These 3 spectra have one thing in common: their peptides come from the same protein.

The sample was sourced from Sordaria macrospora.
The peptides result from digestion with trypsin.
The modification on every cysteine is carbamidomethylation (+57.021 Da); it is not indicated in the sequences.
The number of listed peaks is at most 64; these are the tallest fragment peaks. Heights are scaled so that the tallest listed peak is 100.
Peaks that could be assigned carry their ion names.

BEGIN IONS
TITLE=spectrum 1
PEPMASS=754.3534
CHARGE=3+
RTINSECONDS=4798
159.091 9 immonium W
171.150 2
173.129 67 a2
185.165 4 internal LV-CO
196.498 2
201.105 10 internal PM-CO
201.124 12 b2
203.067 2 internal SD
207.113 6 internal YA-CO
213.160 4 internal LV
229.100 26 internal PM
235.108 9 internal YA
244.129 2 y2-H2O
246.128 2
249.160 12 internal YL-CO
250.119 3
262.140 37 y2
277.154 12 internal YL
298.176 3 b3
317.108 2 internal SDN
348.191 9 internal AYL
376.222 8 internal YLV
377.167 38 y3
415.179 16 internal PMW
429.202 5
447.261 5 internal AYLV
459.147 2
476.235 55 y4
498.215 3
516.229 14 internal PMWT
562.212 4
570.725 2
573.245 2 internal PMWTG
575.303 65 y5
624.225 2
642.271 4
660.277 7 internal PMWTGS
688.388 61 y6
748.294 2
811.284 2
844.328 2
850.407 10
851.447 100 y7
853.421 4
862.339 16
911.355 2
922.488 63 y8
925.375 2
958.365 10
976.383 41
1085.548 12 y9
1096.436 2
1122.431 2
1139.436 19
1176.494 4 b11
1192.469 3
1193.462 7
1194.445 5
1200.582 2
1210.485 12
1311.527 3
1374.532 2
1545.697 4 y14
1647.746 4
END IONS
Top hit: SIPMWTGSSDNYAYLVVDDK, probability 99%

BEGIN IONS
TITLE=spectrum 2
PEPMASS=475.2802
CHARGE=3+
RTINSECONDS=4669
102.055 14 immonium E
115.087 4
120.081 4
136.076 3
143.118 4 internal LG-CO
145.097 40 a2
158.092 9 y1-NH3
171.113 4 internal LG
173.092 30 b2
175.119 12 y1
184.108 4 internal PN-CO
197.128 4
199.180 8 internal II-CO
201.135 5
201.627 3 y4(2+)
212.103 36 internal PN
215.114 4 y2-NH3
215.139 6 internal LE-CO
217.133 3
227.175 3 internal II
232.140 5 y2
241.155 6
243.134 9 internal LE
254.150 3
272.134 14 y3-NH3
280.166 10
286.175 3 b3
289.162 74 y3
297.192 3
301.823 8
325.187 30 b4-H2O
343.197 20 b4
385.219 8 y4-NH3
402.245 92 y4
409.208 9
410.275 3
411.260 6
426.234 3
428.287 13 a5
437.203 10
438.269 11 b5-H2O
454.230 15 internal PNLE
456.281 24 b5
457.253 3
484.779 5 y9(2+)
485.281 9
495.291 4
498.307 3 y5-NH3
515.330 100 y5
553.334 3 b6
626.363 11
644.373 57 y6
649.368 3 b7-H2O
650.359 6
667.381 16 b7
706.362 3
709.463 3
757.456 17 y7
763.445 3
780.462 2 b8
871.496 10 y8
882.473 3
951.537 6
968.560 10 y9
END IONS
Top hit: TALGLPNLEIIGGR, probability 99%

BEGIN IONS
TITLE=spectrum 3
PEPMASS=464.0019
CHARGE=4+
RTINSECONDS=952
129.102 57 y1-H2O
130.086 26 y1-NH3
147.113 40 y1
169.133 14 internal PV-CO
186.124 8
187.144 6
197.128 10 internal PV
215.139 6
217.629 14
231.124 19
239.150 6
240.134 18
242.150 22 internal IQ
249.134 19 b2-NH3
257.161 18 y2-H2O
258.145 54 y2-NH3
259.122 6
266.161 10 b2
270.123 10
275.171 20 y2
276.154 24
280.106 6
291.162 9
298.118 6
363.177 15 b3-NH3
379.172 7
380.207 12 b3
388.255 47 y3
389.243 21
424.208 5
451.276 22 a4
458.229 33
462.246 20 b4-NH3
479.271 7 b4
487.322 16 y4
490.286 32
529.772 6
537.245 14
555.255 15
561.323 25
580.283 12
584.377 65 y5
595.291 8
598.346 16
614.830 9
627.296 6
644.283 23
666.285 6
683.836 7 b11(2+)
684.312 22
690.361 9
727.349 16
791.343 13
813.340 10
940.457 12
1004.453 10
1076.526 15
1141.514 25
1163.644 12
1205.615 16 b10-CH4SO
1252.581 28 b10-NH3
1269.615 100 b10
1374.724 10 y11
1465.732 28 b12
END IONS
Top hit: KHNVFM[Oxidation]RPQDPVIQK, probability 99%

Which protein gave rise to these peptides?
hydroxyacylglutathione hydrolase (SMACR_02597, A0A8S9A722).

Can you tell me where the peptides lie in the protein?
SIPMWTGSSDNYAYLVVDDK (30-49), TALGLPNLEIIGGR (100-113), KHNVFMRPQDPVIQK (246-260).

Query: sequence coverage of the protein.
17% (49 of 282 residues).